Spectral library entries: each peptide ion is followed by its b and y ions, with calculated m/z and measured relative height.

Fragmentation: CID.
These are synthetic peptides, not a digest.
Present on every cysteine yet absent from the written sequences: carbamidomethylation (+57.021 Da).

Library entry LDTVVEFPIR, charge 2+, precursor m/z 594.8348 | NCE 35
mass = 175.119, h = 1.1, annotation = y1
mass = 229.118, h = 5.6, annotation = b2
mass = 288.203, h = 0.8, annotation = y2
mass = 330.166, h = 7.9, annotation = b3
mass = 331.187, h = 1.1, annotation = y5^2
mass = 380.721, h = 2.7, annotation = y6^2
mass = 385.256, h = 18.8, annotation = y3
mass = 429.234, h = 12.3, annotation = b4
mass = 430.255, h = 2.2, annotation = y7^2
mass = 480.779, h = 8.7, annotation = y8^2
mass = 528.303, h = 14.3, annotation = b5
mass = 532.324, h = 37.4, annotation = y4
mass = 538.293, h = 2.2, annotation = y9^2
mass = 657.345, h = 9.5, annotation = b6
mass = 661.367, h = 61.4, annotation = y5
mass = 760.435, h = 100.0, annotation = y6
mass = 804.414, h = 6.6, annotation = b7
mass = 859.504, h = 17.2, annotation = y7
mass = 901.467, h = 0.5, annotation = b8
mass = 960.551, h = 13.6, annotation = y8
mass = 1014.551, h = 2.6, annotation = b9
mass = 1075.578, h = 2.7, annotation = y9

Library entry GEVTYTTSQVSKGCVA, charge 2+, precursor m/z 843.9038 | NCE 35
mass = 286.140, h = 1.3, annotation = b3
mass = 349.154, h = 0.9, annotation = y3
mass = 387.187, h = 2.1, annotation = b4
mass = 406.175, h = 6.0, annotation = y4
mass = 468.234, h = 0.4, annotation = y9^2
mass = 534.270, h = 15.7, annotation = y5
mass = 550.251, h = 2.9, annotation = b5
mass = 569.282, h = 1.1, annotation = y11^2
mass = 621.302, h = 21.9, annotation = y6
mass = 641.320, h = 5.4, annotation = b12^2
mass = 651.298, h = 4.2, annotation = b6
mass = 669.830, h = 7.7, annotation = b13^2
mass = 701.338, h = 3.7, annotation = y13^2
mass = 720.371, h = 11.0, annotation = y7
mass = 749.846, h = 36.5, annotation = b14^2
mass = 752.346, h = 3.3, annotation = b7
mass = 799.380, h = 100.0, annotation = b15^2
mass = 815.393, h = 1.3, annotation = y15^2
mass = 848.429, h = 0.9, annotation = y8
mass = 935.461, h = 10.1, annotation = y9
mass = 967.437, h = 7.3, annotation = b9
mass = 1036.509, h = 7.6, annotation = y10
mass = 1066.505, h = 19.5, annotation = b10
mass = 1137.557, h = 13.9, annotation = y11
mass = 1153.537, h = 11.7, annotation = b11
mass = 1281.632, h = 29.0, annotation = b12
mass = 1300.620, h = 4.2, annotation = y12
mass = 1338.654, h = 6.5, annotation = b13
mass = 1401.668, h = 1.7, annotation = y13
mass = 1498.684, h = 8.8, annotation = b14
mass = 1500.736, h = 0.6, annotation = y14

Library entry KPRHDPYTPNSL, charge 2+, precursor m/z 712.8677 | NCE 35
mass = 226.155, h = 1.3, annotation = b2
mass = 333.177, h = 3.1, annotation = y3
mass = 366.201, h = 2.3, annotation = b6^2
mass = 382.256, h = 2.3, annotation = b3
mass = 430.230, h = 36.2, annotation = y4
mass = 498.257, h = 2.5, annotation = b8^2
mass = 519.315, h = 12.9, annotation = b4
mass = 531.277, h = 10.3, annotation = y5
mass = 546.783, h = 2.6, annotation = b9^2
mass = 600.294, h = 4.4, annotation = y10^2
mass = 603.804, h = 10.8, annotation = b10^2
mass = 634.342, h = 100.0, annotation = b5
mass = 647.320, h = 11.2, annotation = b11^2
mass = 694.341, h = 87.5, annotation = y6
mass = 731.395, h = 2.0, annotation = b6
mass = 791.393, h = 46.0, annotation = y7
mass = 894.458, h = 8.2, annotation = b7
mass = 906.420, h = 2.7, annotation = y8
mass = 995.506, h = 13.1, annotation = b8
mass = 1043.479, h = 7.9, annotation = y9
mass = 1199.580, h = 3.7, annotation = y10
mass = 1296.633, h = 1.3, annotation = y11